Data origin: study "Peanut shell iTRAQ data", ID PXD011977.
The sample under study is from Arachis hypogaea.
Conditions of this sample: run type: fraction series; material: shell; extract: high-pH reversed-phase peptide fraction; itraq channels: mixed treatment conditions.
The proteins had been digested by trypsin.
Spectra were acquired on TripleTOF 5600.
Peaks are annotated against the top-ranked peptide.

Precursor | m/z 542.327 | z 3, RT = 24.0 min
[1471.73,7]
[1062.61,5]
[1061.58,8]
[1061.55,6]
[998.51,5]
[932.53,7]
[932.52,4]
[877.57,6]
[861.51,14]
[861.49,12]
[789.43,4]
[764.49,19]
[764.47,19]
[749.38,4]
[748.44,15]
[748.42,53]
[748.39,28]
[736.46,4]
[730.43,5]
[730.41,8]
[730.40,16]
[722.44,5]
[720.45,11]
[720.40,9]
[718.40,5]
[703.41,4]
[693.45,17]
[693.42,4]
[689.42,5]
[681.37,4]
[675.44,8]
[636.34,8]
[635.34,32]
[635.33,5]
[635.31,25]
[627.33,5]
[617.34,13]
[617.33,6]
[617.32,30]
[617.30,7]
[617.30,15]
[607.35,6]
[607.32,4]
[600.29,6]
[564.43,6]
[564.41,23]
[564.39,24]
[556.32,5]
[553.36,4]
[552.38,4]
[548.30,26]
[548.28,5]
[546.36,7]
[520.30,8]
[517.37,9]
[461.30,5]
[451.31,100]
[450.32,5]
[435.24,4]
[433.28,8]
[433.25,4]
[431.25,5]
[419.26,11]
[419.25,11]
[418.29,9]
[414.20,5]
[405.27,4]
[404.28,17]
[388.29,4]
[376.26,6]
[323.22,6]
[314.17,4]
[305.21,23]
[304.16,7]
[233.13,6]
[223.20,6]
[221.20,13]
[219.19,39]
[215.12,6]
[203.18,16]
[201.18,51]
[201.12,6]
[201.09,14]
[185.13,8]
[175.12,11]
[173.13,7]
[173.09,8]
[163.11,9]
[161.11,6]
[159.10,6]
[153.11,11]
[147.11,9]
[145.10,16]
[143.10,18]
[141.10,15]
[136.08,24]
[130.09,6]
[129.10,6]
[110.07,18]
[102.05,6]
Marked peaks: 451.31: y1 +K[+304.2054]; 564.41: y2 +L; 693.45: y3 +E; 764.49: y4 +A; 877.57: y5 +I; 419.26: b1 +[+304.2054]-N; 548.30: b2 +E; 635.33: b3 +S; 748.42: b4 +L; 861.49: b5 +I; 932.53: b6 +A; 1061.58: b7 +E; 675.44: y3-H2O; 617.32: b3-H2O; 730.40: b4-H2O; 520.30: a2; 607.35: a3; 102.05: Imm-E
Putative peptide: [+304.2054]-NESLIAELK[+304.2054]
Match confidence: 0.99
Theoretical neutral mass: 1623.9657 Da | Share of listed intensity explained: 31% | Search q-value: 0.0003 | Residues whose order the peaks leave open: none